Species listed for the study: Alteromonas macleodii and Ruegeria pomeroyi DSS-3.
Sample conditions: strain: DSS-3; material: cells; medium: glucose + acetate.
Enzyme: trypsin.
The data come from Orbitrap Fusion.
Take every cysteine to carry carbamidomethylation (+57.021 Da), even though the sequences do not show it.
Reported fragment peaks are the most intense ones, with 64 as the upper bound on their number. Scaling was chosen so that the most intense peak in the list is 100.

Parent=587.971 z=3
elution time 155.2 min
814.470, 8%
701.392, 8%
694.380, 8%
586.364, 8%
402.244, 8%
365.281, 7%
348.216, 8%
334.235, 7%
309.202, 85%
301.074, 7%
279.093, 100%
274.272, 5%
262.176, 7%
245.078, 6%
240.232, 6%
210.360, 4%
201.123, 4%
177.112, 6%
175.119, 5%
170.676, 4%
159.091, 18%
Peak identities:
175.119 y1
402.244 y3
586.364 y5
701.392 y6
814.470 y7
694.380 y12^2
159.091 imm. W
Peptide candidates:
1. MGWTSQEKLDAIVQR - strong, 90%
PTMs: none
Monoisotopic mass: 1760.8880 Da
Share of listed intensity explained: 20%
Backbone bonds with an ion: 6 of 14
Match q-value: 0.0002
Protein: Malate dehydrogenase (mdh, Q5LXE1)
Protein positions: 200-214
Measured neutral mass: 1760.891 Da
Order not fixed by the main ion series: M1-W3, T4-K8, A11-I12, V13-Q14